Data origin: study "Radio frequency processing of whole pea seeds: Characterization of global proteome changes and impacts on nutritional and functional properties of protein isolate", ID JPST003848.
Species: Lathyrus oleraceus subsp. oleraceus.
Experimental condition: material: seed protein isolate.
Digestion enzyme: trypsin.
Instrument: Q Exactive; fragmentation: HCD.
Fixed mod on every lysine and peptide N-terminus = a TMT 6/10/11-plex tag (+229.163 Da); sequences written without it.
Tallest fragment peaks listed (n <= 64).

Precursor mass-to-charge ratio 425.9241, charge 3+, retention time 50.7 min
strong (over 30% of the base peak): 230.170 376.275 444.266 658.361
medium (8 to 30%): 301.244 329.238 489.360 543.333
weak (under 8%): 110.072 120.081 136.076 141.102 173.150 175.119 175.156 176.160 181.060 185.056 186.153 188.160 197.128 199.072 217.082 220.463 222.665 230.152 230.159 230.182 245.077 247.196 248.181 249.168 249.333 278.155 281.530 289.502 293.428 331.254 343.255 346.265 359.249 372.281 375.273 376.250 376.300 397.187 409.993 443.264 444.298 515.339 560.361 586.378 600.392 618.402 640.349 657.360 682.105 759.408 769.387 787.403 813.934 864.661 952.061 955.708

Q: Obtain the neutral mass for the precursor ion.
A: Mass (neutral) 1274.750 Da, computed as (m/z − 1.00728) × 3.

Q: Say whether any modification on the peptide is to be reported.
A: None.

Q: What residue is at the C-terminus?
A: It is lysine (K).

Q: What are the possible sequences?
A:
- VDVDELK, 0.99

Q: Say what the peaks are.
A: 376.275: y1, 489.360: y2, 618.402: y3, 329.238: b1, 444.266: b2, 543.333: b3, 658.361: b4, 787.403: b5, 359.249: y1-NH3, 600.392: y3-H2O, 640.349: b4-H2O, 769.387: b5-H2O, 301.244: a1, 515.339: a3, 759.408: a5, 217.082: int. DE-CO, 245.077: int. DE, 230.170: tag ion

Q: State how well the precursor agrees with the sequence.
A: That is an error of +1.3 ppm, since the calculated m/z is 425.9235.